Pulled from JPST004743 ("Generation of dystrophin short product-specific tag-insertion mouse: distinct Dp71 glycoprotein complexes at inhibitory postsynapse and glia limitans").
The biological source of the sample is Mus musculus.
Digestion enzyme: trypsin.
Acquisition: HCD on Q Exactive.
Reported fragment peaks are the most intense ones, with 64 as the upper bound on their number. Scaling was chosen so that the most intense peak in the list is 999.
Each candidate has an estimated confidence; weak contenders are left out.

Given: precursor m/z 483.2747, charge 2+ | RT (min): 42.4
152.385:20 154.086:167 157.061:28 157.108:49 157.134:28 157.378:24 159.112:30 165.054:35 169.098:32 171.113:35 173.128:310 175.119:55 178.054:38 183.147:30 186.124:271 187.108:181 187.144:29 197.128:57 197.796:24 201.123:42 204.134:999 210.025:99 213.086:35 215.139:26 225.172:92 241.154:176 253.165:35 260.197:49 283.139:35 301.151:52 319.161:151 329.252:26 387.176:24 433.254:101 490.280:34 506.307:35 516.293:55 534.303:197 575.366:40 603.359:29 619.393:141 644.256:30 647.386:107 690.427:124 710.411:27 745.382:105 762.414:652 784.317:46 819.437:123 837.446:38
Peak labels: 204.134 y2; 762.414 b6; 186.124 y2-H2O; 534.303 b4; 187.108 y2-NH3; 319.161 y3; 619.393 a5; 819.437 b7; 647.386 b5; 745.382 b6-NH3; 433.254 b3; 197.128 int(TL-H2O); 516.293 b4-H2O; 301.151 y3-H2O; 506.307 a4; 253.165 b2-NH3; 187.144 int(TL-CO); 215.139 int(TL)
Top hit: RLYTLDGK [very high, 99%]
Modified residues: none
Calculated monoisotopic mass: 964.5342 Da
Precursor error: +0.7 ppm
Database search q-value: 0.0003
Source protein: Serine/threonine-protein kinase DCLK1 (Dclk1, Q9JLM8)
Location: 233-240
Stretches of unproven order: R1-Y3